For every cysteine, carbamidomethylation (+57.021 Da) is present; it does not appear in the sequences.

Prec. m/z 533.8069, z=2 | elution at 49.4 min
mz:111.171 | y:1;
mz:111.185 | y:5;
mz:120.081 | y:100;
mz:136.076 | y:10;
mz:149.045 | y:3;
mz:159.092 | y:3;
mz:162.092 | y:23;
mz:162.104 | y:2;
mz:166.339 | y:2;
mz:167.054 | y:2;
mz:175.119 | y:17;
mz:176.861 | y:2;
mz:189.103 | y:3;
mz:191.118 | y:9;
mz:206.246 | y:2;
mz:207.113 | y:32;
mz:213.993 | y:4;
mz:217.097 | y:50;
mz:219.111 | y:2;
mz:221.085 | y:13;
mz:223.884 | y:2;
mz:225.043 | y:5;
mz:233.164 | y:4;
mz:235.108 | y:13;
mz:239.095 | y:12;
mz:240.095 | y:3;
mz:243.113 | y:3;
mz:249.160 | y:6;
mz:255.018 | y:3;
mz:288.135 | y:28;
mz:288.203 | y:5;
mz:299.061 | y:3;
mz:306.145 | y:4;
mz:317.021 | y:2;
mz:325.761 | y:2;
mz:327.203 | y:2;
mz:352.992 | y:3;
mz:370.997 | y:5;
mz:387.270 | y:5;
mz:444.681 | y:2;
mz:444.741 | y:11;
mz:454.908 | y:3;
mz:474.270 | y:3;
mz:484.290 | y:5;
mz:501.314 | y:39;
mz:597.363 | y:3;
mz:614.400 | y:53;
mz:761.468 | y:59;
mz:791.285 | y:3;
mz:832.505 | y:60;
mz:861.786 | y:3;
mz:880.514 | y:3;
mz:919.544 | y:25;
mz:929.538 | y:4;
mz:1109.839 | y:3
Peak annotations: 175.119 (y(1)), 288.203 (y(2)), 387.270 (y(3)), 501.314 (y(4)), 614.400 (y(5)), 761.468 (y(6)), 832.505 (y(7)), 919.544 (y(8)), 235.108 (b(2)), 306.145 (b(3)), 484.290 (y(4)-NH3), 217.097 (b(2)-H2O), 288.135 (b(3)-H2O), 207.113 (a(2)), 191.118 (int AF-CO), 219.111 (int AF), 327.203 (int LNV), 474.270 (int FLNV), 120.081 (Imm-F)
Peptide matches:
1. FSAFLNVLR - secure, 99%
Intensity explained: 76%
Bond coverage: 8 of 8
Protein: Interferon-induced helicase C domain-containing protein 1 (IFIH1, Q9BYX4)
Location: 178-186
Order not fixed by the main ion series: none

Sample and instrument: Sample species: Homo sapiens. Tandem mass spectra were obtained by HCD.